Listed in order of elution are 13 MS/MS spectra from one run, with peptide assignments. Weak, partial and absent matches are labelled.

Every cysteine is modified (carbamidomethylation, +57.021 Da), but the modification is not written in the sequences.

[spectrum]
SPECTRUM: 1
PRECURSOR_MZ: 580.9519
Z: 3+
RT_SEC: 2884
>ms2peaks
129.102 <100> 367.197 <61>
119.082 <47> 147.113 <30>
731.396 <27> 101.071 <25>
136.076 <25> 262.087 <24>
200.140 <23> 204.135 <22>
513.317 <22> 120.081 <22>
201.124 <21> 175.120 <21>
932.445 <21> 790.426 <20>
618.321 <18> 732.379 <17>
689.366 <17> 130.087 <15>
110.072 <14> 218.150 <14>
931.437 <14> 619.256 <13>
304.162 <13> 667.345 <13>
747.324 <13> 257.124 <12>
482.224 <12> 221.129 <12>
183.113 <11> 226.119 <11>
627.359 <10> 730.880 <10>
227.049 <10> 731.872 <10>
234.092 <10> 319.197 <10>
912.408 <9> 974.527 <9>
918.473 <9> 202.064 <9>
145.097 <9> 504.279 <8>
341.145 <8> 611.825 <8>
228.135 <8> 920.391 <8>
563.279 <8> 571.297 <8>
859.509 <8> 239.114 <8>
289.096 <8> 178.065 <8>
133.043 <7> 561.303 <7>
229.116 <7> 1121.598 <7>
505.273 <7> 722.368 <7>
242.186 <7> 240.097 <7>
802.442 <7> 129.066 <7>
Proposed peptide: TCQQTFDKLNNATAK as its M+1 isotope [firm]
Marked peaks: 101.07 [Imm-Q], 120.08 [Imm-F], 129.10 [y1-H2O], 130.09 [y1-NH3], 133.04 [Imm-C(cam)], 147.11 [y1], 200.14 [y2-H2O], 201.12 [y2-NH3], 218.15 [y2], 234.09 [a2], 262.09 [b2], 319.20 [y3], 504.28 [y5], 561.30 [y10^2], 611.83 [y11^2], 618.32 [y6], 619.26 [b5], 667.35 [y12-NH3^2], 730.88 [y13-H2O^2], 731.40 [y7], 859.51 [y8], 974.53 [y9], 1121.60 [y10]

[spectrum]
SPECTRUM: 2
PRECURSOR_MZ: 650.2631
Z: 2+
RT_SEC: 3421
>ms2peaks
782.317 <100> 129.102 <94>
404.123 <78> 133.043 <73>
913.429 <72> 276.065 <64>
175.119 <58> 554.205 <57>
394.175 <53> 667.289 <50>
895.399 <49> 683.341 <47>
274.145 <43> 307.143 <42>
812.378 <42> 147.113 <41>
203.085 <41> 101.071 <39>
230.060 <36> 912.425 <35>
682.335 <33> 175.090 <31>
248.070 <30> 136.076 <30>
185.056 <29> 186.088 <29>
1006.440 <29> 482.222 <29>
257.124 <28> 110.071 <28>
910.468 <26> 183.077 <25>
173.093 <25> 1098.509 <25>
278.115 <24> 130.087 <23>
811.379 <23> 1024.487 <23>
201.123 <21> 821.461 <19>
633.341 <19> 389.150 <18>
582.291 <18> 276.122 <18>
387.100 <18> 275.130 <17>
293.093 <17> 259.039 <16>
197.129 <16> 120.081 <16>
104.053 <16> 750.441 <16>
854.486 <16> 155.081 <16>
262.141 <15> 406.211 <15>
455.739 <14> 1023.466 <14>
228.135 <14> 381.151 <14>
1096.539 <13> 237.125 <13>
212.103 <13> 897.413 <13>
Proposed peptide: CDQIDLCSCK as its M+1 isotope [firm]
Marked peaks: 101.07 [Imm-Q], 129.10 [y1-H2O], 130.09 [y1-NH3], 133.04 [a1], 147.11 [y1], 248.07 [a2], 276.07 [b2], 307.14 [y2], 387.10 [b3-NH3], 389.15 [internal DLC], 394.18 [y3], 404.12 [b3], 554.21 [y4], 667.29 [y5], 782.32 [y6], 895.40 [y7], 1006.44 [y8-NH3], 1023.47 [y8]

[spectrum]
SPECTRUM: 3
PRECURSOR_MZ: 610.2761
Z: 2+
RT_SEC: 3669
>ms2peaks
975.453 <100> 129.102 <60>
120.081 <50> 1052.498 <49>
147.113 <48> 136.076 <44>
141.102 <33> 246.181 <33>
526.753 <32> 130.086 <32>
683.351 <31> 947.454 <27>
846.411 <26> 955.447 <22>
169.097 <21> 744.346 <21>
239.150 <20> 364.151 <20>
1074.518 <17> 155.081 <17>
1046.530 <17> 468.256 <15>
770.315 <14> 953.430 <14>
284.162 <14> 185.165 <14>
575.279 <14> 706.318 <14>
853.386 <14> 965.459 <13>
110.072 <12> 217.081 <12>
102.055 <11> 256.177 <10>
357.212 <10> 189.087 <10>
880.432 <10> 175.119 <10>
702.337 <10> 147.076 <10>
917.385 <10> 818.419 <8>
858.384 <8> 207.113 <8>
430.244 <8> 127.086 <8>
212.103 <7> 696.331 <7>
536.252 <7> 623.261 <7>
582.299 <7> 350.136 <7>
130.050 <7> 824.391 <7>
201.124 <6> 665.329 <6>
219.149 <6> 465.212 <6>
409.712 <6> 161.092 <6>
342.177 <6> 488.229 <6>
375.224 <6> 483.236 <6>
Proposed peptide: STLFSM[Oxidation]ACSAK as its M+1 isotope [firm]
Marked peaks: 120.08 [Imm-F], 129.10 [y1-H2O], 130.09 [y1-NH3], 147.11 [y1], 161.09 [a2], 189.09 [b2], 201.12 [y2-NH3], 284.16 [b3-H2O], 465.21 [y4], 536.25 [y5], 706.32 [y7-CH4SO], 770.32 [y7], 853.39 [y8-CH4SO], 917.39 [y8]

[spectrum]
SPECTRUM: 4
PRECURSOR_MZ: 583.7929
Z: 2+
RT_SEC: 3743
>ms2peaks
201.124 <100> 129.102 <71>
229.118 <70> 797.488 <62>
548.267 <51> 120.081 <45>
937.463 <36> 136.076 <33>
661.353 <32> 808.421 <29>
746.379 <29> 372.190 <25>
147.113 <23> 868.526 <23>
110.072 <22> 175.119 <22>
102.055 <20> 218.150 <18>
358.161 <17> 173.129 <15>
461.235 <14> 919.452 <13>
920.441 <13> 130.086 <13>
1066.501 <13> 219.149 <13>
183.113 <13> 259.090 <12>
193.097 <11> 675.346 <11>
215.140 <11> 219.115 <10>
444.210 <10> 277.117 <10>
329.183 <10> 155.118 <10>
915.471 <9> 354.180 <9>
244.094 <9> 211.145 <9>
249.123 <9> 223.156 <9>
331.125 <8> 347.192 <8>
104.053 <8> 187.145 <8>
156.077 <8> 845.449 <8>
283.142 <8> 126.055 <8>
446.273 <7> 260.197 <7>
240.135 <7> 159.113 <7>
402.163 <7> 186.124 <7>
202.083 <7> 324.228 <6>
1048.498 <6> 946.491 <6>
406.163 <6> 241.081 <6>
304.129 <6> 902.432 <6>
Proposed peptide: VEEFLSNEAK as its M+1 isotope [firm]
Marked peaks: 102.06 [Imm-E], 120.08 [Imm-F], 129.10 [y1-H2O], 130.09 [y1-NH3], 147.11 [y1], 201.12 [a2], 202.08 [internal SN], 218.15 [y2], 229.12 [b2], 244.09 [internal NE], 249.12 [internal EF-CO], 277.12 [internal EF], 329.18 [y3-H2O], 331.13 [internal SNE], 347.19 [y3], 358.16 [b3], 402.16 [internal SNEA], 406.16 [internal EEF], 444.21 [y4-NH3], 461.24 [y4], 548.27 [y5], 661.35 [y6], 808.42 [y7], 919.45 [y8-H2O], 920.44 [y8-NH3], 937.46 [y8], 1048.50 [y9-H2O], 1066.50 [y9]

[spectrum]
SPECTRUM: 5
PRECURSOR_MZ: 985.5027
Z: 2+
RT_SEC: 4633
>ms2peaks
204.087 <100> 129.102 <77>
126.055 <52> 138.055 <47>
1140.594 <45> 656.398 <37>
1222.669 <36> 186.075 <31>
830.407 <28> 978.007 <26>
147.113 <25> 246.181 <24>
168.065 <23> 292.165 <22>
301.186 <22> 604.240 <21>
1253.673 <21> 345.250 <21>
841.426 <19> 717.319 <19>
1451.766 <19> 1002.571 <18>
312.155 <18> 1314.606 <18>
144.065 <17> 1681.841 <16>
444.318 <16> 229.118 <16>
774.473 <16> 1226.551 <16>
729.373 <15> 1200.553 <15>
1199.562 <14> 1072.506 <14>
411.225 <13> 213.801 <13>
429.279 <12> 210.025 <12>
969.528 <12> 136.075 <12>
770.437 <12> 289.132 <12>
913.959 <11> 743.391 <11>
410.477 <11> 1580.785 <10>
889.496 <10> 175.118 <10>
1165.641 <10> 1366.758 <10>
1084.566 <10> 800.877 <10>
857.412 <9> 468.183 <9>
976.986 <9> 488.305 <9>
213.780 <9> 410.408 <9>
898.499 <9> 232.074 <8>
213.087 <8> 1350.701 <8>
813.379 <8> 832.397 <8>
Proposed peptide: no reliable match

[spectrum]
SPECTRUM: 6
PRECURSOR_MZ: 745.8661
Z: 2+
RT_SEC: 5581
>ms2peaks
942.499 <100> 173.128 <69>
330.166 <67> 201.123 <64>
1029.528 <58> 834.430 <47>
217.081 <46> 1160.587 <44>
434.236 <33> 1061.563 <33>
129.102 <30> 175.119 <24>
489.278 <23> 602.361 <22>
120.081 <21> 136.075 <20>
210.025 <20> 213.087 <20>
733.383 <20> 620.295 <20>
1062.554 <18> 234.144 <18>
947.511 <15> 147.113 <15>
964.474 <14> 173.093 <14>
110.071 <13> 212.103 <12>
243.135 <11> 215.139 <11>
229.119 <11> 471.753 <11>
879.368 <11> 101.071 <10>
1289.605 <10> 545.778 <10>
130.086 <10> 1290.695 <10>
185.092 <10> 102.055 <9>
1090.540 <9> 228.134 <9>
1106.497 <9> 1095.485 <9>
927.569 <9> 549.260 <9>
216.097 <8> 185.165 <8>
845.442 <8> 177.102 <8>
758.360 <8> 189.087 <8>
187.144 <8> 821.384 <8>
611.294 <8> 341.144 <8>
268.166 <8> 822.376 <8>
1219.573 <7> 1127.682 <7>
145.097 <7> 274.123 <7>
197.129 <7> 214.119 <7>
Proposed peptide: SLEMSPNELGGLSR as its M+1 isotope [firm]
Marked peaks: 102.06 [Imm-E], 173.13 [a2], 175.12 [y1], 185.09 [internal SP], 201.12 [b2], 212.10 [internal PN], 215.14 [internal LE-CO], 228.13 [internal LGG], 243.14 [internal LE], 330.17 [b3], 341.14 [internal PNE], 471.75 [y9^2], 489.28 [y5], 602.36 [y6], 845.44 [y8], 942.50 [y9], 1029.53 [y10], 1289.61 [y12]

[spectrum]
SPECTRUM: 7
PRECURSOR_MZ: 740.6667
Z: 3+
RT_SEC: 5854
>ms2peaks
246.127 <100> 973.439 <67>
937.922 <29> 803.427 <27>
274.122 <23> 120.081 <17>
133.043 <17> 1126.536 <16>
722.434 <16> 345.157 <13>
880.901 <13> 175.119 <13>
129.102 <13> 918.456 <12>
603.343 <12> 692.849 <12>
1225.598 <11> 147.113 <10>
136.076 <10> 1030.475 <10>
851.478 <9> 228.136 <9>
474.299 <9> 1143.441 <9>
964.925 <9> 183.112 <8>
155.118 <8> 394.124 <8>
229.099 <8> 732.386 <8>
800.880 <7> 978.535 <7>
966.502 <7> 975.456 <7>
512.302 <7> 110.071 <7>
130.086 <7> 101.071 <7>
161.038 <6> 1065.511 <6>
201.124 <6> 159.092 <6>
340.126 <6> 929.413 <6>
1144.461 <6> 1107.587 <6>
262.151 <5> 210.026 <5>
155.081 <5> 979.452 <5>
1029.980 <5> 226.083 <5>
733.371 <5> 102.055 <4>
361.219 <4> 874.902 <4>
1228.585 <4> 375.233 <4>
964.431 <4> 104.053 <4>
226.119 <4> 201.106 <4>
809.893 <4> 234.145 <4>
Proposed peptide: CLANCTDRYFDAEELVSR as its M+1 isotope [firm]
Marked peaks: 102.06 [Imm-E], 120.08 [Imm-F], 133.04 [a1], 136.08 [Imm-Y], 175.12 [y1], 246.13 [a2], 262.15 [y2], 274.12 [b2], 345.16 [b3], 361.22 [y3], 474.30 [y4], 603.34 [y5], 692.85 [y11^2], 732.39 [y6], 800.88 [y13^2], 803.43 [y7], 880.90 [y14^2], 918.46 [y8], 929.41 [y15-NH3^2], 937.92 [y15^2], 964.43 [y16-H2O^2], 964.93 [y16-NH3^2], 973.44 [y16^2], 1029.98 [y17^2], 1030.48 [y17^2 isotope], 1065.51 [y9], 1228.59 [y10]

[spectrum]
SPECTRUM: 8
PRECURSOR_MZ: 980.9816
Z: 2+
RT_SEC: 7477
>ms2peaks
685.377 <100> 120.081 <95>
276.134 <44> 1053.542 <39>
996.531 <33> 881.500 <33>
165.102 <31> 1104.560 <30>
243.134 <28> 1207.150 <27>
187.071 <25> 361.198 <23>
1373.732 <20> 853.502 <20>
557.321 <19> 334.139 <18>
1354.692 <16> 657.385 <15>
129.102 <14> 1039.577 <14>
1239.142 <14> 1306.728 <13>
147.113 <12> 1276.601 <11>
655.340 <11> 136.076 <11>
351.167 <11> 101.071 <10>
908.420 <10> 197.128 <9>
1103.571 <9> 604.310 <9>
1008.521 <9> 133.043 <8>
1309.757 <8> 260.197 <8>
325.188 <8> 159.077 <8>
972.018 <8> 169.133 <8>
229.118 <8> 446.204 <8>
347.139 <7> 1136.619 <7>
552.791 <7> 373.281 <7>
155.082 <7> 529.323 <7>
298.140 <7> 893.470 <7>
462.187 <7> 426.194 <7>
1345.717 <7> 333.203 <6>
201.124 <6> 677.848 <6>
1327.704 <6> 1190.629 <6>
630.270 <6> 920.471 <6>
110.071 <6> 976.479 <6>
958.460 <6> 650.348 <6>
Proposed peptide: RGFPVQPVN[Deamidated]GPGFCSVEL [good]
Marked peaks: 101.07 [Imm-Q], 120.08 [Imm-F], 133.04 [Imm-C(cam)], 155.08 [internal GP], 169.13 [internal PV-CO], 197.13 [internal PV], 201.12 [internal VE-CO], 229.12 [internal VE], 243.13 [y2-H2O], 325.19 [internal PVQ], 333.20 [a3], 347.14 [internal CSV], 361.20 [b3], 529.32 [a5], 557.32 [b5], 604.31 [b12^2], 657.39 [a6], 677.85 [b13^2], 685.38 [b6], 853.50 [a8], 881.50 [b8], 908.42 [y8], 996.53 [b9], 1053.54 [b10], 1276.60 [y12], 1354.69 [b13]

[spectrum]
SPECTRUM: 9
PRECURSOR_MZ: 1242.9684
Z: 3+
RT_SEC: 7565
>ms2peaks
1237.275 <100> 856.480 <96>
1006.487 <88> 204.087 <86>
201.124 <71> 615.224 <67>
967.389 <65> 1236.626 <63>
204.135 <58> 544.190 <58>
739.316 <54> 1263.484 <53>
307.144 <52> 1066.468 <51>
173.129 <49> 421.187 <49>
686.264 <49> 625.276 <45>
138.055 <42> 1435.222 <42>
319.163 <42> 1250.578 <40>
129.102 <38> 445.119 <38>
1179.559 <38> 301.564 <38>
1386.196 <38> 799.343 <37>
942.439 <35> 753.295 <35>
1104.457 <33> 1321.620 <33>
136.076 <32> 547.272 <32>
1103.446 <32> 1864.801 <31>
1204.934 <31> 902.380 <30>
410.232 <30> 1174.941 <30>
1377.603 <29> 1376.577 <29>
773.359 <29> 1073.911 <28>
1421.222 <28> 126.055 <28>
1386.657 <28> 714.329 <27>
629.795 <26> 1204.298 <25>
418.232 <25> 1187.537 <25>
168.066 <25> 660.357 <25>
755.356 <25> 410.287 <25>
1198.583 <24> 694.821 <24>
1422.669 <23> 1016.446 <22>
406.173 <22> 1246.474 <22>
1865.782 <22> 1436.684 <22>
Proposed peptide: DFEDNRIPRDEWPNVKPTLVYGQVPVLEVDGK as its M+2 isotope [good]
Marked peaks: 129.10 [y1-H2O], 136.08 [Imm-Y], 204.14 [y2], 319.16 [y3], 418.23 [y4], 547.27 [y5], 629.80 [b10^2], 660.36 [y6], 856.48 [y8], 942.44 [b15^2], 1006.49 [b16^2], 1236.63 [prec-NH3^3], 1435.22 [b24^2]

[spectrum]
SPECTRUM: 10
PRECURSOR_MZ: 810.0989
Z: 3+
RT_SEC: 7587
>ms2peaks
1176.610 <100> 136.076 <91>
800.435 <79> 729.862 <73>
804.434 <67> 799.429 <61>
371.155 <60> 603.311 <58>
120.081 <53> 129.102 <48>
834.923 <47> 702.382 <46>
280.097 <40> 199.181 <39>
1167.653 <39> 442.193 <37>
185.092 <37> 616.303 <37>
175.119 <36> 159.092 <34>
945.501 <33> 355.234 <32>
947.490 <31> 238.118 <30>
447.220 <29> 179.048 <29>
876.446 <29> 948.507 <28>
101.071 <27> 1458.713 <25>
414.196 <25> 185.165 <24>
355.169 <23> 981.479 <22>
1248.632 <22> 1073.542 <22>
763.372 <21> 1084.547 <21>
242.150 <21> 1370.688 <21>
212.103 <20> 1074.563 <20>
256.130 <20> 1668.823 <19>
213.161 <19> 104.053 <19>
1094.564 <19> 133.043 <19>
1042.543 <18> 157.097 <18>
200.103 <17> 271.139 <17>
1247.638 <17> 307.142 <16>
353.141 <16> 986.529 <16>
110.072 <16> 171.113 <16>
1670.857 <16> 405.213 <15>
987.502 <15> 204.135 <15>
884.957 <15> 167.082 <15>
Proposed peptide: IIQAAYVPLPNYHALFPESQR as its M+1 isotope [firm]
Marked peaks: 101.07 [Imm-Q], 110.07 [Imm-H], 120.08 [Imm-F], 136.08 [Imm-Y], 175.12 [y1], 199.18 [a2], 271.14 [internal QAA], 355.23 [b3], 405.21 [internal AAYV], 442.19 [internal PESQ], 616.30 [y5], 729.86 [y12^2], 763.37 [y6], 834.92 [y14^2], 876.45 [y7], 947.49 [y8], 1084.55 [y9], 1458.71 [y12], 1668.82 [y14]

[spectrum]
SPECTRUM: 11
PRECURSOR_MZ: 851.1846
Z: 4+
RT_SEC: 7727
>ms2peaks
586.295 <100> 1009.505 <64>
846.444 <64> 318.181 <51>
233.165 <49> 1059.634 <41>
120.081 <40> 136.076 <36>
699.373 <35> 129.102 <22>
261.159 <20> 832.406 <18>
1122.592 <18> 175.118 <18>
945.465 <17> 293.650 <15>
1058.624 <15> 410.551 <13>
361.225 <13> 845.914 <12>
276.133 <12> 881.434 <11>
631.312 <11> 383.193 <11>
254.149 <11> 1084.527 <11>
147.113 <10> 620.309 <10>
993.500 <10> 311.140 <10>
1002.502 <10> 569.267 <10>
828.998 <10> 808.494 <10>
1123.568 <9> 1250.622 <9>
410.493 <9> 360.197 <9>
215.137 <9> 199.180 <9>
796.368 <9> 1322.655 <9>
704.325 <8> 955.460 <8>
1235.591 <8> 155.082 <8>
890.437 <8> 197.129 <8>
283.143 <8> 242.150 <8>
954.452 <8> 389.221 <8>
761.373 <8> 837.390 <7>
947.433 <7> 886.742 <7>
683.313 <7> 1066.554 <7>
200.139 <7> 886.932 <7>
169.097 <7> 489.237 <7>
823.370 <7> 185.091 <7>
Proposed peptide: IFGAPGVEWTGQHKEDVQVAQLYFLPEQGR as its M+2 isotope [good]
Marked peaks: 120.08 [Imm-F], 136.08 [Imm-Y], 155.08 [internal PG], 169.10 [internal AP], 175.12 [y1], 233.17 [a2], 242.15 [internal QL], 254.15 [internal PGV], 261.16 [b2], 276.13 [internal FGA], 283.14 [internal YF-CO], 293.65 [y5^2], 311.14 [internal YF], 318.18 [b3], 360.20 [y3], 361.23 [a4], 383.19 [internal PGVE], 389.22 [b4], 489.24 [y4], 569.27 [y5-NH3], 586.30 [y5], 699.37 [y6], 846.44 [y7], 1009.51 [y8], 1122.59 [y9]

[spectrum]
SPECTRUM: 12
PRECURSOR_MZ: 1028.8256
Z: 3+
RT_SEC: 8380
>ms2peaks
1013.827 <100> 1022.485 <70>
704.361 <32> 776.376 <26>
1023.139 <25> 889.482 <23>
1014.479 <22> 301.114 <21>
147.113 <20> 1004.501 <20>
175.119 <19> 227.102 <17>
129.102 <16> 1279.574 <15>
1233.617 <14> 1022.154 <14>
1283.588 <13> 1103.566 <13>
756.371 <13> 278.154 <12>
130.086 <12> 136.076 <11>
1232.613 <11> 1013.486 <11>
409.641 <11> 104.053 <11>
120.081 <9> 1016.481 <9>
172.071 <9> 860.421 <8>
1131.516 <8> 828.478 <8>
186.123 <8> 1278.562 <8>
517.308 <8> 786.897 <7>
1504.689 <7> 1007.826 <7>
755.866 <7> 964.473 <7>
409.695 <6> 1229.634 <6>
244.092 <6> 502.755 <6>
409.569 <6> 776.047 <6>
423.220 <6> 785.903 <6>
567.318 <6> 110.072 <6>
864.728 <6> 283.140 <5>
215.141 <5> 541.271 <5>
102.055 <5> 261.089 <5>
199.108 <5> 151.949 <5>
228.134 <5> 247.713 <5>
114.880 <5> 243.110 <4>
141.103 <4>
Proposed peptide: GNEMSEVLRDFPELTMEVDGKPESIMK as its M+3 isotope [firm]
Marked peaks: 102.06 [Imm-E], 104.05 [Imm-M], 120.08 [Imm-F], 129.10 [y1-H2O], 130.09 [y1-NH3], 147.11 [y1], 172.07 [b2], 278.15 [y2], 301.11 [b3], 502.76 [y9^2], 704.36 [y6], 889.48 [y8], 1004.50 [y9], 1016.48 [b9], 1022.15 [prec-NH3^3], 1022.49 [prec-NH3^3 isotope], 1103.57 [y10], 1131.52 [b10], 1232.61 [y11], 1233.62 [y11 isotope], 1278.56 [b11], 1279.57 [b11 isotope], 1504.69 [b13]

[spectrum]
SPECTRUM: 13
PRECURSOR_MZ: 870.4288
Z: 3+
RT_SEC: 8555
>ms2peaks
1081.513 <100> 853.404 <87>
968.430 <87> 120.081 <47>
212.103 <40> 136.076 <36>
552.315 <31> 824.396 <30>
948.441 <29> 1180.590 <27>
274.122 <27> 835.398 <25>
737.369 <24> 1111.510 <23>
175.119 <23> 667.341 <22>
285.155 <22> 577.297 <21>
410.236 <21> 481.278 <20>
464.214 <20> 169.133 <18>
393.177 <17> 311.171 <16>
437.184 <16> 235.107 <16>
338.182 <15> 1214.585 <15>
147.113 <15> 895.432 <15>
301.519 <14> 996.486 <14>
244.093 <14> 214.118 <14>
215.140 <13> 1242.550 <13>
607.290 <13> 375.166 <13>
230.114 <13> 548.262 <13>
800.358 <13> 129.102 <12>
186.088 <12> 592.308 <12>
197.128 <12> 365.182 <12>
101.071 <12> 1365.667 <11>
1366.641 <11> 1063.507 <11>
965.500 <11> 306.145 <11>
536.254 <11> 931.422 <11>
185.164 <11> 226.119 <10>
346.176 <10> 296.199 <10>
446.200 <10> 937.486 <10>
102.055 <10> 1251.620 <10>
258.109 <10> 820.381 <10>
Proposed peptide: ASAYALQDQPVVN[Deamidated]AVIDGEDTLYR [fair] / ASAYALQDQPVVNAVIDGEDTLYR as its M+1 isotope [speculative]
Marked peaks (best match): 101.07 [Imm-Q], 102.06 [Imm-E], 136.08 [Imm-Y], 169.13 [internal PV-CO], 175.12 [y1], 197.13 [internal PV], 212.10 [b3-H2O], 215.14 [internal TL], 226.12 [internal QP], 230.11 [b3], 235.11 [internal AY], 244.09 [internal QD], 296.20 [internal PVV], 306.15 [internal AYA], 338.18 [y2], 365.18 [a4], 375.17 [b4-H2O], 393.18 [b4], 446.20 [b5-H2O], 464.21 [b5], 552.32 [y4], 577.30 [b6], 667.34 [y5], 820.38 [b8], 835.40 [y7-H2O], 853.40 [y7], 931.42 [b9-NH3], 948.44 [b9], 968.43 [y8], 1063.51 [y9-H2O], 1081.51 [y9], 1180.59 [y10], 1251.62 [y11], 1366.64 [y12]

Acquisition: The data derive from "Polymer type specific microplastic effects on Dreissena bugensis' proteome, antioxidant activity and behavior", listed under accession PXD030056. Sample origin: Dreissena rostriformis bugensis. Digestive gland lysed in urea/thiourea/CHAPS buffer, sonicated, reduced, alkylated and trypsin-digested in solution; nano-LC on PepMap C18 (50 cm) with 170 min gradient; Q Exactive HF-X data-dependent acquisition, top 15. The proteins underwent trypsin digestion. The data come from Q Exactive HF-X.